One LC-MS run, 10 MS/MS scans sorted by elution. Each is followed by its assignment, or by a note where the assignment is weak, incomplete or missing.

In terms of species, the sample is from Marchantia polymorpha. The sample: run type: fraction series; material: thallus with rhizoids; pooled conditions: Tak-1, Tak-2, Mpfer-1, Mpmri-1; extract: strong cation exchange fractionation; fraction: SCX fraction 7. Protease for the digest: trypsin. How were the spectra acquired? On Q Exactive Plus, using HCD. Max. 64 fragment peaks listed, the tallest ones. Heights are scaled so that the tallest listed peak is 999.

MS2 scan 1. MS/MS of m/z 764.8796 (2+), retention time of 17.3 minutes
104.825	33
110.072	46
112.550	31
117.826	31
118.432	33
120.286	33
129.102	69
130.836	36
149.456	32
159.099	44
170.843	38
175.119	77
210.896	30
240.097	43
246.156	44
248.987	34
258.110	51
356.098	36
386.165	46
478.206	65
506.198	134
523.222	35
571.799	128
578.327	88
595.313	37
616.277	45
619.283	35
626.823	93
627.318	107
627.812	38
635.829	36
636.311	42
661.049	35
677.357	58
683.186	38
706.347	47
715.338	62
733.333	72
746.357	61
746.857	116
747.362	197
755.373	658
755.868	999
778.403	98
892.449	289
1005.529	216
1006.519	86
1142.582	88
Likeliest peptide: QEQHLNTGTTTAAR as its M+1 isotope
Confidence: 99%
Bond coverage: 8 of 13; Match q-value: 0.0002; Protein's organism: Marchantia polymorpha
Annotation: H immonium at 110.072, y1 at 175.119, b2-H2O at 240.097, y2 at 246.156, b2 at 258.110, b3 at 386.165, b4-NH3 at 506.198, b4 at 523.222, y11^2+ at 571.799, b5-NH3 at 619.283, y12-H2O^2+ at 626.823, y12-NH3^2+ at 627.318, y12^2+ at 635.829, b5 at 636.311, y7 at 677.357, b6-NH3 at 733.333, parent-H2O^2+ at 755.373, parent-NH3^2+ at 755.868, y8 at 778.403, y9 at 892.449, y10 at 1005.529, y11 at 1142.582

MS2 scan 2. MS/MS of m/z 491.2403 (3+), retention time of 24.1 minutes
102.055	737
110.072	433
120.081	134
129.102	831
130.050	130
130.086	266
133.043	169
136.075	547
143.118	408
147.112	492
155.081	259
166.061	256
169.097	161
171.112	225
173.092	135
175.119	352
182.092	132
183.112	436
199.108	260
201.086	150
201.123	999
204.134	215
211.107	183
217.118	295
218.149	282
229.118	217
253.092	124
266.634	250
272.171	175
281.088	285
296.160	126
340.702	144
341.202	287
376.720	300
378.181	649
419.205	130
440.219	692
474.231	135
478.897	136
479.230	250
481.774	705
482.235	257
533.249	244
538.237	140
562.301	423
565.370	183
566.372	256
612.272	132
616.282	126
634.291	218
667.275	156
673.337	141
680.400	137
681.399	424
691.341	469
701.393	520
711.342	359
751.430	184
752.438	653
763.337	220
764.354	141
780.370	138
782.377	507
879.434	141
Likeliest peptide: QAVHNTEEAIC(cam)AK as its M+1 isotope
Confidence: 90%
Bond coverage: 5 of 12; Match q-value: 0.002
Annotation: E immonium at 102.055, H immonium at 110.072, y1-H2O at 129.102, y1-NH3 at 130.086, C(cam) immonium at 133.043, y1 at 147.112, b2-H2O at 182.092, y2-NH3 at 201.123, y2 at 218.149, b5-H2O^2+ at 266.634, y3 at 378.181, b4-NH3 at 419.205, y4-NH3 at 474.231, b5-NH3 at 533.249, y5 at 562.301, b6-NH3 at 634.291, y6-H2O at 673.337, y6 at 691.341, b7-NH3 at 763.337, b7 at 780.370

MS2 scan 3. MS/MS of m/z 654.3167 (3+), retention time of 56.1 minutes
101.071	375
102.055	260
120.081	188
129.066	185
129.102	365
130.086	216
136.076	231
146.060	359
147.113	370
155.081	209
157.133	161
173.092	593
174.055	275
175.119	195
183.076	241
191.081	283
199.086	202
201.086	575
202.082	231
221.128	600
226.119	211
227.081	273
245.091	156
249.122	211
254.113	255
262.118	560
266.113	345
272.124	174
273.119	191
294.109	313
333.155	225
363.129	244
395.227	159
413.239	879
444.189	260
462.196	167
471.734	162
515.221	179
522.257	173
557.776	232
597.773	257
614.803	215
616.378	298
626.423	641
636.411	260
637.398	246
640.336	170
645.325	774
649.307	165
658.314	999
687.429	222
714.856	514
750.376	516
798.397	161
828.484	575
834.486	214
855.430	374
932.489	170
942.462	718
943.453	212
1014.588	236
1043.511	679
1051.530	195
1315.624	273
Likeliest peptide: EAAW(kyn)AISNATSGGTHDQIK
Confidence: 90%
Mass error: -0.2 ppm; Bond coverage: 12 of 18; Protein's organism: Marchantia polymorpha
Annotation: Q immonium at 101.071, a1 at 102.055, y1-H2O at 129.102, y1-NH3 at 130.086, y1 at 147.113, a2 at 173.092, b2-H2O at 183.076, b2 at 201.086, internal SN at 202.082, b3-H2O at 254.113, internal AW(kyn) at 262.118, b3 at 272.124, internal SNA at 273.119, internal AAW(kyn) at 333.155, b4-H2O at 444.189, b4 at 462.196, y9^2+ at 471.734, b5-H2O at 515.221, y10^2+ at 522.257, y11^2+ at 557.776, y12^2+ at 614.803, y5 at 640.336, y13-H2O^2+ at 649.307, y13^2+ at 658.314, y14^2+ at 714.856, y15^2+ at 750.376, y8 at 855.430, y9 at 942.462, y10 at 1043.511, y13 at 1315.624

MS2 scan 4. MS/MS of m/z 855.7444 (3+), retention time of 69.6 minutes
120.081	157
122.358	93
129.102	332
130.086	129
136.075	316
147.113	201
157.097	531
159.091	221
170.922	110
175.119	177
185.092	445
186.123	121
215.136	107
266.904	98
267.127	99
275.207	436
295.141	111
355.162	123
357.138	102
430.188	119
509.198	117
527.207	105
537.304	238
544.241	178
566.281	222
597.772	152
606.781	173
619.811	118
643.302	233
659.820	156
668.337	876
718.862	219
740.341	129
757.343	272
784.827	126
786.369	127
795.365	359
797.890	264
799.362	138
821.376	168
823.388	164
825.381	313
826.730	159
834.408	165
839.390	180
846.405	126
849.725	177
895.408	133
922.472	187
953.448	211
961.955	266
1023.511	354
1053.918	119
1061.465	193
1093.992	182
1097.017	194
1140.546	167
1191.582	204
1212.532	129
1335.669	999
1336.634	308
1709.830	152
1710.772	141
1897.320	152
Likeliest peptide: SPTSGNVNVN(deam)GTTPSQTAQWFDKK
Confidence: 95%
Mass error: -1.1 ppm; Bond coverage: 18 of 23; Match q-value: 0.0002
Annotation: F immonium at 120.081, y1-H2O at 129.102, y1-NH3 at 130.086, y1 at 147.113, a2 at 157.097, W immonium at 159.091, b2 at 185.092, y2 at 275.207, b4-H2O at 355.162, b5 at 430.188, b6-NH3 at 527.207, y4 at 537.304, b6 at 544.241, y10^2+ at 619.811, b7 at 643.302, y11-NH3^2+ at 659.820, y11^2+ at 668.337, y12^2+ at 718.862, b8 at 757.343, y14^2+ at 797.890, y23^3+ at 826.730, y6-NH3 at 834.408, b9-NH3 at 839.390, y15-H2O^2+ at 846.405, y7 at 922.472, b10-H2O at 953.448, y17^2+ at 961.955, y8 at 1023.511, y20^2+ at 1097.017, y21^2+ at 1140.546, b13-H2O at 1212.532, y11 at 1335.669, y15 at 1709.830

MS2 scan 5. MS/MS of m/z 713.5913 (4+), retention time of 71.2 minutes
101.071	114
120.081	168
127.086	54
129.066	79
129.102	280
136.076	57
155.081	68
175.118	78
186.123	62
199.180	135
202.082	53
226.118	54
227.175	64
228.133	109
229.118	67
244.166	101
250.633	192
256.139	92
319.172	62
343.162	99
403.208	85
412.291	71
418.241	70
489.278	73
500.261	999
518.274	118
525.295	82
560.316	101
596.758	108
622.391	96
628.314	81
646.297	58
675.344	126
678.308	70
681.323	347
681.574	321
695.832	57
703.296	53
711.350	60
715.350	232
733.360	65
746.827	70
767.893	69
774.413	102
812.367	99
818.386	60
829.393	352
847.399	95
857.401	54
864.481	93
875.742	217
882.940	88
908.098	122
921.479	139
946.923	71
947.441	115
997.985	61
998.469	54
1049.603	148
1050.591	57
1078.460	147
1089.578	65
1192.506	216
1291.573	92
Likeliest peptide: AGPGDDASGKTETEIENEKFVDAAVSGR as its M+1 isotope
Confidence: 99%
Bond coverage: 15 of 27; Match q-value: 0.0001
Annotation: a2 at 101.071, F immonium at 120.081, b2 at 129.066, y1 at 175.118, b3 at 226.118, y3 at 319.172, y4 at 418.241, y5 at 489.278, y10^2+ at 525.295, y6 at 560.316, y7 at 675.344, y26^4+ at 681.323, y26^4+ isotope at 681.574, y13^2+ at 711.350, y14^2+ at 767.893, y8 at 774.413, y25^3+ at 875.742, y16^2+ at 882.940, y26^3+ at 908.098, y9 at 921.479, y18^2+ at 997.985

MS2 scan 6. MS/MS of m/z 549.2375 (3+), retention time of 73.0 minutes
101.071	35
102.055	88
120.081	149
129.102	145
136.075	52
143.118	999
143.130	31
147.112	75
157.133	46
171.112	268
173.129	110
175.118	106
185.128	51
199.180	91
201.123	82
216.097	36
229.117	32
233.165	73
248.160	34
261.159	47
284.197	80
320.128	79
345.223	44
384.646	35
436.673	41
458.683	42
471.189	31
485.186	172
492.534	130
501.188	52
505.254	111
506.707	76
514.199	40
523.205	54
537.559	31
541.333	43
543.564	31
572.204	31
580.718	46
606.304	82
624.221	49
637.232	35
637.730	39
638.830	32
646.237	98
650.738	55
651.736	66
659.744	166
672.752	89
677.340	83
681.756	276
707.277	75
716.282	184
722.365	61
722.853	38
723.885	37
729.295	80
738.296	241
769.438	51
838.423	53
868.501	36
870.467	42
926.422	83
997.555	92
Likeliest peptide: GILAMDESNATC(cam)GLR + a calcium ion in place of two protons (+37.947 Da) (site open)
Confidence: 90%
Protein's organism: Marchantia polymorpha
Annotation: a2 at 143.118, internal LA-CO at 157.133, b2 at 171.112, y1 at 175.118, internal LA at 185.128, b3 at 284.197, y3 at 345.223, y13^3+ at 492.534, y4 at 505.254, y9-H2O^2+ at 514.199, y9^2+ at 523.205, parent-NH3^3+ at 543.564, y10-NH3^2+ at 572.204, y10^2+ at 580.718, y5 at 606.304, y11-H2O^2+ at 637.232, y11-NH3^2+ at 637.730, y11^2+ at 646.237, y12-H2O^2+ at 672.752, y6 at 677.340, y12^2+ at 681.756, y13-H2O^2+ at 729.295, y13^2+ at 738.296

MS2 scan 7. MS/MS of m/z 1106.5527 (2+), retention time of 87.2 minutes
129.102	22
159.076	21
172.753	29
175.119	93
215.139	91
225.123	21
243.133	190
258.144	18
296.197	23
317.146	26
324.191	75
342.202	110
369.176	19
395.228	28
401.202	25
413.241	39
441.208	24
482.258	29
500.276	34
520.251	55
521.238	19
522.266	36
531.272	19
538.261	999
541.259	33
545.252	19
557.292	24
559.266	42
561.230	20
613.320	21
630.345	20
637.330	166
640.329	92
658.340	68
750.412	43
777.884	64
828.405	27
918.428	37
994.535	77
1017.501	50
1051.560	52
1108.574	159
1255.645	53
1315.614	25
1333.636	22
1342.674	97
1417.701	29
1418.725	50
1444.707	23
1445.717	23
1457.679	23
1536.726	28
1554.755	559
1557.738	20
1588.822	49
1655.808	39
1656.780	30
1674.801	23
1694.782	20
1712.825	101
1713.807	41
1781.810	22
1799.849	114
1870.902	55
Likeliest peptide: ELVASGTPDSFGGPFLVP(ox)SYR
Confidence: 45%
Runners-up: something else 55%
Annotation: internal AS at 159.076, y1 at 175.119, a2 at 215.139, b2-H2O at 225.123, b2 at 243.133, internal VAS at 258.144, internal ASGT at 317.146, b3-H2O at 324.191, b3 at 342.202, b4-H2O at 395.228, b4 at 413.241, b5-H2O at 482.258, y4-H2O at 520.251, y4-NH3 at 521.238, y4 at 538.261, b6 at 557.292, internal PDSFGG at 561.230, a7 at 630.345, y5 at 637.330, b7-H2O at 640.329, b7 at 658.340, y6 at 750.412, y14^2+ at 777.884, y15^2+ at 828.405, y8 at 994.535, y9 at 1051.560, y10 at 1108.574, y11 at 1255.645, b14 at 1315.614, y12 at 1342.674, y14 at 1554.755, y15 at 1655.808, y16 at 1712.825, y17 at 1799.849, y18 at 1870.902

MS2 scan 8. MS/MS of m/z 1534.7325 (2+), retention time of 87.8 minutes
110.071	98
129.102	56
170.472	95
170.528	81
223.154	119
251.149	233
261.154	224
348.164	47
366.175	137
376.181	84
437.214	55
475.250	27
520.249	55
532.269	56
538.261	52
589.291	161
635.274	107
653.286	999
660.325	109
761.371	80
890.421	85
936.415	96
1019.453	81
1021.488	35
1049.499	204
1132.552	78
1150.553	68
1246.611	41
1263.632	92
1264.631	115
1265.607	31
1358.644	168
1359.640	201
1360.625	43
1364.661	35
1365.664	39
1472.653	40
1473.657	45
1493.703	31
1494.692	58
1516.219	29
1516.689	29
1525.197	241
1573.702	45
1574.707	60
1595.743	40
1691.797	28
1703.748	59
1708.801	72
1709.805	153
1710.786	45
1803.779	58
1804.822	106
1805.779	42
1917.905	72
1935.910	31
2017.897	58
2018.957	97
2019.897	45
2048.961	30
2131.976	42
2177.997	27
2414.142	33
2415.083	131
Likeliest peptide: HLDATDPWLTLTETN(deam)PELEETAGGVDNK as its M+1 isotope
Confidence: 90%
Bond coverage: 23 of 27
Annotation: H immonium at 110.071, y1-H2O at 129.102, a2 at 223.154, b2 at 251.149, y2 at 261.154, b3-H2O at 348.164, b3 at 366.175, y3 at 376.181, b4 at 437.214, y4 at 475.250, b5-H2O at 520.249, y5 at 532.269, b5 at 538.261, y6 at 589.291, b6-H2O at 635.274, b6 at 653.286, y7 at 660.325, y8 at 761.371, y9 at 890.421, b8 at 936.415, y10 at 1019.453, b9 at 1049.499, y11 at 1132.552, b10 at 1150.553, b11 at 1263.632, b11 isotope at 1264.631, y23^2+ at 1265.607, y13 at 1358.644, y13 isotope at 1359.640, b12 at 1364.661, b12 isotope at 1365.664, y14 at 1473.657, b13 at 1493.703, parent-H2O^2+ at 1525.197, y15 at 1574.707, b15-H2O at 1691.797, y16 at 1703.748, b15 at 1709.805, y17 at 1804.822, y18 at 1917.905, b17 at 1935.910, y19 at 2018.957, b18 at 2048.961, y20 at 2131.976, b19 at 2177.997

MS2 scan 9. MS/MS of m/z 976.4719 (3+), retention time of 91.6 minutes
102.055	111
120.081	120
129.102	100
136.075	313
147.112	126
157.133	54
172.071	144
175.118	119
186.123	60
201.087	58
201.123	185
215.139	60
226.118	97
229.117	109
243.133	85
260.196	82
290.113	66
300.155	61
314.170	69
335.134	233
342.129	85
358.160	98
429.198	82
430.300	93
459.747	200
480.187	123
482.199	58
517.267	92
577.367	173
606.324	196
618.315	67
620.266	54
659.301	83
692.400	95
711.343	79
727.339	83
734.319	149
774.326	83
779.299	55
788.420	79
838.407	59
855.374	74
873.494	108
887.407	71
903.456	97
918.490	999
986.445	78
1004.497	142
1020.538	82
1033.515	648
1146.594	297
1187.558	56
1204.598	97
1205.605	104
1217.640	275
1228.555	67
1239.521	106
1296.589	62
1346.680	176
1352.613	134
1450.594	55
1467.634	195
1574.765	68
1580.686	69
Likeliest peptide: GNYFANEEGKEIDIEAIDPEDFGLIK as its M+1 isotope
Confidence: 99%
Bond coverage: 16 of 25; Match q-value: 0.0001; Protein's organism: Marchantia polymorpha
Annotation: E immonium at 102.055, F immonium at 120.081, y1-H2O at 129.102, Y immonium at 136.075, y1 at 147.112, b2 at 172.071, internal GK at 186.123, internal EA at 201.087, internal ID-CO at 201.123, internal EI-CO at 215.139, internal ID at 229.117, internal EI at 243.133, y2 at 260.196, internal AID at 300.155, internal IEA at 314.170, b3 at 335.134, internal DPE at 342.129, internal EID at 358.160, internal DIEA at 429.198, y4 at 430.300, y8^2+ at 459.747, b4 at 482.199, y9^2+ at 517.267, y5 at 577.367, b11^2+ at 620.266, internal PEDFGL at 659.301, y6 at 692.400, b13^2+ at 734.319, b7-NH3 at 779.299, b15^2+ at 855.374, y8 at 918.490, y9 at 1033.515, y10 at 1146.594, y11 at 1217.640, b11 at 1239.521, y12 at 1346.680, b12 at 1352.613, b13-NH3 at 1450.594, b13 at 1467.634

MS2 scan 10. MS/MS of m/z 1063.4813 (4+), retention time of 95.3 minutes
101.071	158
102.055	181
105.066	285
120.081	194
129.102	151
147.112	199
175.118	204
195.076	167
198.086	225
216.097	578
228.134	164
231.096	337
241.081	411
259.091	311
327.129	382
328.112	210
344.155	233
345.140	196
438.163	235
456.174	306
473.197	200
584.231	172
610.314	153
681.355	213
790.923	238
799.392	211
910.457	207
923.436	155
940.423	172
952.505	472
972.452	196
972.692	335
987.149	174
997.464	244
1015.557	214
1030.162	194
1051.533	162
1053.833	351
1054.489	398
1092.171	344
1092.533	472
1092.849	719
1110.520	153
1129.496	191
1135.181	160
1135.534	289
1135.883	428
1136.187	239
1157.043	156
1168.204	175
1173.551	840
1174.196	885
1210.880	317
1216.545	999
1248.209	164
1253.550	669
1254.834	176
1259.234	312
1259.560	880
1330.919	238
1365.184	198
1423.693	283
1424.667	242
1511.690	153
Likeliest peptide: EESQQEDEDAEDDLRPVFEEVAGHAGSLDQELAASGFTK as its M+2 isotope
Confidence: 90%
Bond coverage: 15 of 38; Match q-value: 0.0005
Annotation: Q immonium at 101.071, a1 at 102.055, F immonium at 120.081, y1-H2O at 129.102, y1 at 147.112, internal AGS-H2O at 198.086, internal AGS at 216.097, internal VAG at 228.134, a2 at 231.096, b2-H2O at 241.081, b2 at 259.091, internal ESQ-H2O at 327.129, b3-H2O at 328.112, internal SQQ at 344.155, internal ESQ at 345.140, b4-H2O at 456.174, internal ESQQ at 473.197, b5-H2O at 584.231, y6 at 610.314, y7 at 681.355, y26^3+ at 910.457, y28^3+ at 987.149, y29^3+ at 1030.162, y10 at 1051.533, y30^3+ at 1053.833, y31^3+ at 1092.171, y32^3+ at 1135.181, y33^3+ at 1173.551, y34^3+ at 1216.545, y35^3+ at 1259.234, y35^3+ isotope at 1259.560, y37^3+ at 1330.919, y26^2+ at 1365.184, y14 at 1423.693